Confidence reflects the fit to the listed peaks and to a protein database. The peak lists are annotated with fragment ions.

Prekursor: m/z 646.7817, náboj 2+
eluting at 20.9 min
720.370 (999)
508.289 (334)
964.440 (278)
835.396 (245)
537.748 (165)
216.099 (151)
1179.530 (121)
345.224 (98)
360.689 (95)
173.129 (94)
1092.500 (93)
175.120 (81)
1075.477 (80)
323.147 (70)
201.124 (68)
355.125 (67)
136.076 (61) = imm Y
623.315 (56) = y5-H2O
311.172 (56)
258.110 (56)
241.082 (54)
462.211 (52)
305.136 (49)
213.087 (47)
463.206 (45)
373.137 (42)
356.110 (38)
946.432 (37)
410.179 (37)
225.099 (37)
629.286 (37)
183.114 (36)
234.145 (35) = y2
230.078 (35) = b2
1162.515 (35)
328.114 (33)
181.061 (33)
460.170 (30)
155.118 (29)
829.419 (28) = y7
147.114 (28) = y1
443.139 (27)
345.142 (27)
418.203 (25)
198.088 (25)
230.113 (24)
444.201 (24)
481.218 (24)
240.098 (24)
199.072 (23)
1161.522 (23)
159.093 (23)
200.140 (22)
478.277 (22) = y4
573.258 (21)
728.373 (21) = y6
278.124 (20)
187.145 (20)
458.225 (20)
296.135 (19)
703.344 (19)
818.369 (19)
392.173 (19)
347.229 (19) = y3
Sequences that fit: {"DNSM(+15.99)TSYMLSK": "fairly high, 90%"}
Modifications: oxidation on M4
Molecular formula: C52H85N13O21S2

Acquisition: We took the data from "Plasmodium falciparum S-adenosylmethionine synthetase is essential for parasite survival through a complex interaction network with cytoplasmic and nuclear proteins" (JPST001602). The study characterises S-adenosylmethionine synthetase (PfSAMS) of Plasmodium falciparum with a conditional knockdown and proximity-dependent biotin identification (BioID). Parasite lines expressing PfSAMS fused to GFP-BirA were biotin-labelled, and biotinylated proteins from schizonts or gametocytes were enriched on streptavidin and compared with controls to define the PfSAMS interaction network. Experimental condition: organism: Plasmodium falciparum; strain: NF54; extract: streptavidin pull-down of biotinylated proteins; method: nanoLC-MS/MS Orbitrap Exploris 480 DDA positive mode. The proteins were cleaved with trypsin. The peptide ions were fragmented by HCD.